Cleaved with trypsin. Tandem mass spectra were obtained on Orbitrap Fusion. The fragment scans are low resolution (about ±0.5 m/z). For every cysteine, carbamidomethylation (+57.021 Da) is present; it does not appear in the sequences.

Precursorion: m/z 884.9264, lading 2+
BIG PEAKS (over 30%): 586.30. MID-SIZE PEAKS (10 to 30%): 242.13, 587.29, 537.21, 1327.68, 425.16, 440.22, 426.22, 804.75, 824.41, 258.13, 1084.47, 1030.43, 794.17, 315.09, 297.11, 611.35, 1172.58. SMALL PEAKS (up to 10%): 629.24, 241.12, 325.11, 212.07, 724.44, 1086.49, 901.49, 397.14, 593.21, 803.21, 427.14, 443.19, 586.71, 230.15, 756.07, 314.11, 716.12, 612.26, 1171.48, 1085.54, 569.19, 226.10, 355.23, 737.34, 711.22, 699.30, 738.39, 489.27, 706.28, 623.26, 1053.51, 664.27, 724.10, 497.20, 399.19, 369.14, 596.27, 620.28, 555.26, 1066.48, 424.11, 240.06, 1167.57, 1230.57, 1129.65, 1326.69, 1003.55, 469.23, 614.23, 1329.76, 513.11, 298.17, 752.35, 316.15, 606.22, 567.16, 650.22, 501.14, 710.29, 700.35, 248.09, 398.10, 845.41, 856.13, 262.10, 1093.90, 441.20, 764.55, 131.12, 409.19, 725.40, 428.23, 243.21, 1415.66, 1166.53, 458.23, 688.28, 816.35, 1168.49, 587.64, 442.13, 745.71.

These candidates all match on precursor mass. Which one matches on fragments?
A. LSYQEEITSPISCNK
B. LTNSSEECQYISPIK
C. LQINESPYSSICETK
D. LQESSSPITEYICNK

C, namely LQINESPYSSICETK. The counts of b and y ions that match are 0 for A, 2 for B, 12 for C and 4 for D.

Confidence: 99%
Identified fragments:
y2-18	230.15
b2	242.13
y2	248.09
b3	355.23
b4	469.23
y4	537.21
y10(2+)	586.30
y5	650.22
y6	737.34
y7	824.41
y9-18	1066.48
y9	1084.47
y9 isotope	1085.54
y10	1171.48